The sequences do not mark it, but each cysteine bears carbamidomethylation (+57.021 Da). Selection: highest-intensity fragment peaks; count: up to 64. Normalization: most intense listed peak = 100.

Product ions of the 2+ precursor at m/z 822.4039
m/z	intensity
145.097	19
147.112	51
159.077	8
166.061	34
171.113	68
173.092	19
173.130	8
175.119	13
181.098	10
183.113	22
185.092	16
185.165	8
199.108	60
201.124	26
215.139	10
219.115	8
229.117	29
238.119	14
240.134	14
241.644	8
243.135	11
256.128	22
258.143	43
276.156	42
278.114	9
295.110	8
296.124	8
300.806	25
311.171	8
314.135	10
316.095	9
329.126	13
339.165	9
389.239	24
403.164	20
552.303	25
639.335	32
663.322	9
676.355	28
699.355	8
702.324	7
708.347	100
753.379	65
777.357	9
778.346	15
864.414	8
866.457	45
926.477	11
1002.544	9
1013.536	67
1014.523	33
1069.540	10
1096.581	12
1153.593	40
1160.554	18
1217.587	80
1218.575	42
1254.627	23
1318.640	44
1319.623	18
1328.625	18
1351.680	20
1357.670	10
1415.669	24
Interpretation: LDPTGM[Oxidation]FLNSYLEK
Confidence: very strong
PTMs: oxidation on M6 | Calculated monoisotopic mass: 1642.7913 Da | Precursor error: +1.2 ppm | Bond coverage: 12 of 13 | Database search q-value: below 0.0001 | Protein match: L-gulonolactone oxidase (Gulo, P10867) | Residues: 424-437 | Species: Rattus norvegicus | Order taken from the database: L1-D2
Ion assignments: 708.347 = y12^2; 1217.587 = y10; 171.113 = int(PT-28); 1013.536 = y8; 753.379 = y6; 199.108 = int(PT); 147.112 = y1; 866.457 = y7; 1318.640 = y11; 258.143 = y2-18; 276.156 = y2; 1153.593 = y10-64; 639.335 = y5; 229.117 = b2; 201.124 = a2; 552.303 = y4; 1415.669 = y12; 389.239 = y3; 256.128 = int(PTG); 403.164 = int(PTGM[Oxidation]); 1160.554 = y9; 778.346 = b7; 238.119 = int(PTG-18); 243.135 = int(LE); 181.098 = int(PT-18); 314.135 = int(DPT); 215.139 = int(LE-28); 159.077 = int(TG); 296.124 = int(DPT-18); 295.110 = int(M[Oxidation]F)

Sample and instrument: Species: Rattus norvegicus. Experimental condition: strain: Sprague-Dawley; material: liver; treatment: disulfiram; dose: 100 mg/kg body weight; medium: standard diet; time: 12 weeks. Cleaved with trypsin. Recorded with HCD fragmentation (instrument: Q Exactive).